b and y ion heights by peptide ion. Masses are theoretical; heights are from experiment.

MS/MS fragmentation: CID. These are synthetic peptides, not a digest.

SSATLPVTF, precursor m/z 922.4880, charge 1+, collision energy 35
- mz:267.1339; ab:4; annotation:y(2)
- mz:460.2402; ab:7; annotation:b(5)
- mz:463.2551; ab:100; annotation:y(4)
- mz:576.3392; ab:4; annotation:y(5)
- mz:656.3614; ab:13; annotation:b(7)
- mz:677.3868; ab:4; annotation:y(6)
- mz:748.4240; ab:2; annotation:y(7)
- mz:757.4091; ab:14; annotation:b(8)

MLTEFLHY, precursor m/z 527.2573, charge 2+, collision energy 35
- mz:182.0812; ab:6; annotation:y(1)
- mz:245.1318; ab:29; annotation:b(2)
- mz:319.1401; ab:6; annotation:y(2)
- mz:346.1795; ab:8; annotation:b(3)
- mz:405.1951; ab:6; annotation:y(6)^2+
- mz:432.2242; ab:6; annotation:y(3)
- mz:436.7204; ab:8; annotation:b(7)^2+
- mz:475.2221; ab:6; annotation:b(4)
- mz:579.2925; ab:15; annotation:y(4)
- mz:708.3351; ab:13; annotation:y(5)
- mz:809.3828; ab:100; annotation:y(6)
- mz:872.4335; ab:10; annotation:b(7)
- mz:922.4669; ab:10; annotation:y(7)

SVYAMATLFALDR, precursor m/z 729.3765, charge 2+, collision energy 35
- mz:290.1459; ab:18; annotation:y(2)
- mz:403.2299; ab:28; annotation:y(3)
- mz:453.7558; ab:4; annotation:y(8)^2+
- mz:474.2671; ab:63; annotation:y(4)
- mz:519.2761; ab:2; annotation:y(9)^2+
- mz:552.2487; ab:23; annotation:b(5)
- mz:554.7946; ab:7; annotation:y(10)^2+
- mz:621.3355; ab:100; annotation:y(5)
- mz:623.2858; ab:34; annotation:b(6)
- mz:636.3263; ab:20; annotation:y(11)^2+
- mz:734.4196; ab:19; annotation:y(6)
- mz:835.4672; ab:58; annotation:y(7)
- mz:837.4175; ab:42; annotation:b(8)
- mz:906.5043; ab:55; annotation:y(8)
- mz:984.4859; ab:34; annotation:b(9)
- mz:1037.5448; ab:7; annotation:y(9)
- mz:1055.5231; ab:22; annotation:b(10)
- mz:1168.6071; ab:19; annotation:b(11)
- mz:1283.6340; ab:9; annotation:b(12)

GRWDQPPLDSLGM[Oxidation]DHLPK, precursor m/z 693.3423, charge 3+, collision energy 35
- mz:244.1656; ab:13; annotation:y(2)
- mz:357.2496; ab:9; annotation:y(3)
- mz:370.6774; ab:4; annotation:b(6)^2+
- mz:378.6891; ab:6; annotation:y(6)^2+
- mz:407.1998; ab:8; annotation:y(7)^2+
- mz:419.2037; ab:6; annotation:b(7)^2+
- mz:463.7419; ab:6; annotation:y(8)^2+
- mz:475.7458; ab:17; annotation:b(8)^2+
- mz:494.3085; ab:9; annotation:y(4)
- mz:507.2579; ab:25; annotation:y(9)^2+
- mz:515.2361; ab:28; annotation:b(4)
- mz:533.2593; ab:9; annotation:b(9)^2+
- mz:564.7713; ab:13; annotation:y(10)^2+
- mz:576.7753; ab:13; annotation:b(10)^2+
- mz:609.3355; ab:9; annotation:y(5)
- mz:621.3134; ab:9; annotation:y(11)^2+
- mz:633.3173; ab:15; annotation:b(11)^2+
- mz:643.2947; ab:64; annotation:b(5)
- mz:661.8280; ab:38; annotation:b(12)^2+
- mz:669.8397; ab:19; annotation:y(12)^2+
- mz:718.3661; ab:36; annotation:y(13)^2+
- mz:735.3457; ab:8; annotation:b(13)^2+
- mz:740.3475; ab:6; annotation:b(6)
- mz:756.3709; ab:9; annotation:y(6)
- mz:782.3954; ab:9; annotation:y(14)^2+
- mz:792.8592; ab:2; annotation:b(14)^2+
- mz:813.3923; ab:57; annotation:y(7)
- mz:837.4002; ab:9; annotation:b(7)
- mz:839.9089; ab:8; annotation:y(15)^2+
- mz:861.3887; ab:30; annotation:b(15)^2+
- mz:917.9307; ab:100; annotation:b(16)^2+
- mz:926.4764; ab:21; annotation:y(8)
- mz:932.9485; ab:13; annotation:y(16)^2+
- mz:950.4843; ab:9; annotation:b(8)
- mz:966.4571; ab:13; annotation:b(17)^2+
- mz:1013.5084; ab:11; annotation:y(9)
- mz:1065.5112; ab:17; annotation:b(9)
- mz:1128.5354; ab:11; annotation:y(10)
- mz:1152.5432; ab:9; annotation:b(10)
- mz:1241.6195; ab:2; annotation:y(11)
- mz:1338.6722; ab:4; annotation:y(12)

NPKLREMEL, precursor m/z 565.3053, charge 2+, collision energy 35
- mz:212.1030; ab:2; annotation:b(2)
- mz:261.1445; ab:4; annotation:y(2)
- mz:305.1952; ab:2; annotation:b(5)^2+
- mz:339.1680; ab:2; annotation:y(5)^2+
- mz:340.1979; ab:3; annotation:b(3)
- mz:392.1850; ab:2; annotation:y(3)
- mz:435.2367; ab:7; annotation:b(7)^2+
- mz:453.2820; ab:6; annotation:b(4)
- mz:459.7575; ab:100; annotation:y(7)^2+
- mz:499.7580; ab:48; annotation:b(8)^2+
- mz:508.2839; ab:46; annotation:y(8)^2+
- mz:521.2276; ab:5; annotation:y(4)
- mz:609.3831; ab:2; annotation:b(5)
- mz:677.3287; ab:17; annotation:y(5)
- mz:738.4257; ab:4; annotation:b(6)
- mz:790.4128; ab:31; annotation:y(6)
- mz:869.4662; ab:7; annotation:b(7)
- mz:918.5077; ab:10; annotation:y(7)
- mz:998.5088; ab:3; annotation:b(8)

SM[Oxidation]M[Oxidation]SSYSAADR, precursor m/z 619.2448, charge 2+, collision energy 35
- mz:175.1190; ab:3; annotation:y(1)
- mz:235.0747; ab:36; annotation:b(2)
- mz:290.1459; ab:24; annotation:y(2)
- mz:361.1830; ab:29; annotation:y(3)
- mz:382.1101; ab:16; annotation:b(3)
- mz:432.2201; ab:33; annotation:y(4)
- mz:469.1421; ab:12; annotation:b(4)
- mz:502.2111; ab:15; annotation:y(9)^2+
- mz:519.2521; ab:84; annotation:y(5)
- mz:556.1741; ab:11; annotation:b(5)
- mz:575.7288; ab:17; annotation:y(10)^2+
- mz:682.3155; ab:62; annotation:y(6)
- mz:719.2375; ab:12; annotation:b(6)
- mz:769.3475; ab:51; annotation:y(7)
- mz:806.2695; ab:6; annotation:b(7)
- mz:856.3795; ab:73; annotation:y(8)
- mz:877.3066; ab:7; annotation:b(8)
- mz:948.3438; ab:8; annotation:b(9)
- mz:1003.4149; ab:100; annotation:y(9)
- mz:1063.3707; ab:8; annotation:b(10)

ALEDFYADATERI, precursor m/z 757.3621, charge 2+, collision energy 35
- mz:288.2030; ab:6; annotation:y(2)
- mz:314.1711; ab:3; annotation:b(3)
- mz:417.2456; ab:11; annotation:y(3)
- mz:429.1980; ab:7; annotation:b(4)
- mz:518.2933; ab:28; annotation:y(4)
- mz:576.2664; ab:22; annotation:b(5)
- mz:589.3304; ab:23; annotation:y(5)
- mz:600.7802; ab:2; annotation:y(10)^2+
- mz:665.3015; ab:13; annotation:y(11)^2+
- mz:691.8148; ab:100; annotation:b(12)^2+
- mz:704.3574; ab:48; annotation:y(6)
- mz:721.8436; ab:6; annotation:y(12)^2+
- mz:739.3297; ab:39; annotation:b(6)
- mz:775.3945; ab:63; annotation:y(7)
- mz:810.3668; ab:23; annotation:b(7)
- mz:925.3938; ab:13; annotation:b(8)
- mz:938.4578; ab:61; annotation:y(8)
- mz:996.4309; ab:19; annotation:b(9)
- mz:1085.5262; ab:16; annotation:y(9)
- mz:1097.4786; ab:9; annotation:b(10)
- mz:1200.5531; ab:19; annotation:y(10)
- mz:1226.5211; ab:4; annotation:b(11)
- mz:1329.5957; ab:11; annotation:y(11)
- mz:1382.6223; ab:1; annotation:b(12)

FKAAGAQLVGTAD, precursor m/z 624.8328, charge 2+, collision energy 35
- mz:205.0819; ab:11; annotation:y(2)
- mz:276.1707; ab:8; annotation:b(2)
- mz:306.1296; ab:3; annotation:y(3)
- mz:347.2078; ab:5; annotation:b(3)
- mz:363.1510; ab:20; annotation:y(4)
- mz:394.2267; ab:1; annotation:b(8)^2+
- mz:418.2449; ab:9; annotation:b(4)
- mz:443.7609; ab:5; annotation:b(9)^2+
- mz:462.2195; ab:19; annotation:y(5)
- mz:472.2716; ab:2; annotation:b(10)^2+
- mz:475.2664; ab:6; annotation:b(5)
- mz:522.7955; ab:16; annotation:b(11)^2+
- mz:546.3035; ab:29; annotation:b(6)
- mz:551.2986; ab:2; annotation:y(12)^2+
- mz:558.3140; ab:34; annotation:b(12)^2+
- mz:575.3035; ab:19; annotation:y(6)
- mz:674.3621; ab:20; annotation:b(7)
- mz:703.3621; ab:18; annotation:y(7)
- mz:774.3992; ab:4; annotation:y(8)
- mz:787.4461; ab:30; annotation:b(8)
- mz:831.4207; ab:10; annotation:y(9)
- mz:886.5145; ab:100; annotation:b(9)
- mz:902.4578; ab:7; annotation:y(10)
- mz:943.5359; ab:11; annotation:b(10)
- mz:973.4949; ab:14; annotation:y(11)
- mz:1044.5836; ab:20; annotation:b(11)

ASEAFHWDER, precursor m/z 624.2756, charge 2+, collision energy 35
- mz:175.1190; ab:1; annotation:y(1)
- mz:288.1190; ab:5; annotation:b(3)
- mz:304.1616; ab:93; annotation:y(2)
- mz:359.1561; ab:5; annotation:b(4)
- mz:371.6670; ab:6; annotation:y(5)^2+
- mz:419.1885; ab:7; annotation:y(3)
- mz:445.2012; ab:5; annotation:y(6)^2+
- mz:480.7198; ab:12; annotation:y(7)^2+
- mz:506.2245; ab:2; annotation:b(5)
- mz:545.2410; ab:10; annotation:y(8)^2+
- mz:588.7571; ab:8; annotation:y(9)^2+
- mz:605.2678; ab:32; annotation:y(4)
- mz:643.2834; ab:15; annotation:b(6)
- mz:742.3267; ab:47; annotation:y(5)
- mz:829.3628; ab:8; annotation:b(7)
- mz:889.3951; ab:24; annotation:y(6)
- mz:944.3897; ab:100; annotation:b(8)
- mz:960.4323; ab:9; annotation:y(7)
- mz:1073.4323; ab:5; annotation:b(9)
- mz:1089.4749; ab:2; annotation:y(8)

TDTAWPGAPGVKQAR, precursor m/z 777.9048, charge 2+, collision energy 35
- mz:318.1296; ab:2; annotation:b(3)
- mz:374.2146; ab:1; annotation:y(3)
- mz:378.2298; ab:3; annotation:y(7)^2+
- mz:389.1667; ab:4; annotation:b(4)
- mz:413.7483; ab:2; annotation:y(8)^2+
- mz:442.2591; ab:2; annotation:y(9)^2+
- mz:490.7854; ab:14; annotation:y(10)^2+
- mz:502.3096; ab:5; annotation:y(4)
- mz:575.2460; ab:12; annotation:b(5)
- mz:583.8251; ab:11; annotation:y(11)^2+
- mz:591.3011; ab:3; annotation:b(12)^2+
- mz:601.3780; ab:1; annotation:y(5)
- mz:619.3436; ab:1; annotation:y(12)^2+
- mz:655.3304; ab:3; annotation:b(13)^2+
- mz:658.3995; ab:2; annotation:y(6)
- mz:669.8675; ab:19; annotation:y(13)^2+
- mz:672.2988; ab:3; annotation:b(6)
- mz:690.8489; ab:1; annotation:b(14)^2+
- mz:727.3810; ab:2; annotation:y(14)^2+
- mz:729.3203; ab:5; annotation:b(7)
- mz:755.4523; ab:41; annotation:y(7)
- mz:800.3574; ab:5; annotation:b(8)
- mz:826.4894; ab:2; annotation:y(8)
- mz:883.5108; ab:6; annotation:y(9)
- mz:980.5636; ab:100; annotation:y(10)
- mz:1053.5000; ab:1; annotation:b(11)
- mz:1166.6429; ab:4; annotation:y(11)
- mz:1237.6801; ab:1; annotation:y(12)
- mz:1380.6907; ab:1; annotation:b(14)

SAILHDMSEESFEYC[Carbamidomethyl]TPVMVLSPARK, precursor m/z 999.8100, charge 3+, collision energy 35
- mz:374.2510; ab:3; annotation:y(3)
- mz:384.6891; ab:1; annotation:b(7)^2+
- mz:385.2445; ab:7; annotation:b(4)
- mz:428.2051; ab:3; annotation:b(8)^2+
- mz:451.2680; ab:1; annotation:y(8)^2+
- mz:471.3038; ab:19; annotation:y(4)
- mz:500.8022; ab:6; annotation:y(9)^2+
- mz:522.3035; ab:10; annotation:b(5)
- mz:549.3286; ab:19; annotation:y(10)^2+
- mz:557.2477; ab:3; annotation:b(10)^2+
- mz:558.3358; ab:22; annotation:y(5)
- mz:599.8525; ab:13; annotation:y(11)^2+
- mz:600.7637; ab:4; annotation:b(11)^2+
- mz:637.3304; ab:9; annotation:b(6)
- mz:671.4199; ab:32; annotation:y(6)
- mz:674.2979; ab:6; annotation:b(12)^2+
- mz:679.8678; ab:10; annotation:y(12)^2+
- mz:738.8192; ab:12; annotation:b(13)^2+
- mz:761.3995; ab:15; annotation:y(13)^2+
- mz:768.3709; ab:12; annotation:b(7)
- mz:770.4883; ab:21; annotation:y(7)
- mz:820.3509; ab:12; annotation:b(14)^2+
- mz:825.9207; ab:13; annotation:y(14)^2+
- mz:855.4029; ab:18; annotation:b(8)
- mz:899.4550; ab:13; annotation:y(15)^2+
- mz:900.3662; ab:24; annotation:b(15)^2+
- mz:901.5288; ab:34; annotation:y(8)
- mz:942.9709; ab:38; annotation:y(16)^2+
- mz:950.8900; ab:29; annotation:b(16)^2+
- mz:984.4455; ab:22; annotation:b(9)
- mz:1007.4922; ab:6; annotation:y(17)^2+
- mz:1048.9507; ab:10; annotation:b(18)^2+
- mz:1072.0135; ab:13; annotation:y(18)^2+
- mz:1097.6499; ab:69; annotation:y(10)
- mz:1113.4882; ab:18; annotation:b(10)
- mz:1114.4708; ab:15; annotation:b(19)^2+
- mz:1115.5295; ab:38; annotation:y(19)^2+
- mz:1164.0051; ab:15; annotation:b(20)^2+
- mz:1181.0498; ab:43; annotation:y(20)^2+
- mz:1198.6976; ab:24; annotation:y(11)
- mz:1200.5201; ab:18; annotation:b(11)
- mz:1220.5471; ab:16; annotation:b(21)^2+
- mz:1238.5632; ab:69; annotation:y(21)^2+
- mz:1264.0631; ab:13; annotation:b(22)^2+
- mz:1307.0928; ab:100; annotation:y(22)^2+
- mz:1312.5895; ab:10; annotation:b(23)^2+
- mz:1347.5885; ab:9; annotation:b(12)
- mz:1358.7283; ab:18; annotation:y(12)
- mz:1363.6348; ab:24; annotation:y(23)^2+
- mz:1420.1768; ab:3; annotation:y(24)^2+
- mz:1426.1586; ab:3; annotation:b(25)^2+
- mz:1455.6953; ab:4; annotation:y(25)^2+
- mz:1476.6311; ab:15; annotation:b(13)
- mz:1521.7916; ab:7; annotation:y(13)
- mz:1639.6945; ab:6; annotation:b(14)
- mz:1650.8342; ab:4; annotation:y(14)
- mz:1799.7251; ab:3; annotation:b(15)